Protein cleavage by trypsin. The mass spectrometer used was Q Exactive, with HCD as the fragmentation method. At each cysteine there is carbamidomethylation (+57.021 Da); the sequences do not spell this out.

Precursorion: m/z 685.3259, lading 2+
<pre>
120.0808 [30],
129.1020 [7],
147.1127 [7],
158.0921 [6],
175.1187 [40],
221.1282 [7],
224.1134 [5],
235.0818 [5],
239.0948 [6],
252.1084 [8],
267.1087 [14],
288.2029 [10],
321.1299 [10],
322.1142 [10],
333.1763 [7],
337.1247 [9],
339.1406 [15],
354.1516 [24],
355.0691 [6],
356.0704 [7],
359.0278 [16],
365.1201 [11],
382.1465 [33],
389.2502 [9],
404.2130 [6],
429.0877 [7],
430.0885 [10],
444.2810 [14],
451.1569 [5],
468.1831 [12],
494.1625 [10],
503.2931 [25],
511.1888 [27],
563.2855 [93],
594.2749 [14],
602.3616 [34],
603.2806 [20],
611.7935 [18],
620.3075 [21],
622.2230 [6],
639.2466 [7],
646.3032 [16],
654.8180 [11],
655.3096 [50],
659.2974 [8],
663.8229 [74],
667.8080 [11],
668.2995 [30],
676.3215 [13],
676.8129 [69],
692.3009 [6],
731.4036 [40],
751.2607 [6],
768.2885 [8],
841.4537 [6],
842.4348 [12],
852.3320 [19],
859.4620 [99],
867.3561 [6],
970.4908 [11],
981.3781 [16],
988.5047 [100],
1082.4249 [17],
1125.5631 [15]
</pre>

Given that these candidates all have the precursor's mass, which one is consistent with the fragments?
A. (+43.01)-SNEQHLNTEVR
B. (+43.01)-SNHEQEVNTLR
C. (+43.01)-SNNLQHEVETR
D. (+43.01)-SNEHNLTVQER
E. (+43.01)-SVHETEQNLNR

The answer is B.

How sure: 90%
Matched peaks: 988.5047 [y8], 859.4620 [y7], 563.2855 [y9^2], 676.8129 [prec-NH3^2], 175.1187 [y1], 731.4036 [y6], 602.3616 [y5], 382.1465 [b3], 511.1888 [b4], 503.2931 [y4], 354.1516 [a3], 620.3075 [y10^2], 611.7935 [y10-NH3^2], 1125.5631 [y9], 267.1087 [HE internal], 676.3215 [prec-H2O^2], 842.4348 [y7-NH3], 970.4908 [y8-H2O], 365.1201 [b3-NH3], 288.2029 [y2], 494.1625 [b4-NH3], 389.2502 [y3], 768.2885 [b6], 252.1084 [NH internal], 639.2466 [b5], 622.2230 [b5-NH3], 867.3561 [b7], 158.0921 [y1-NH3], 751.2607 [b6-NH3], 841.4537 [y7-H2O], 224.1134 [NH-CO internal]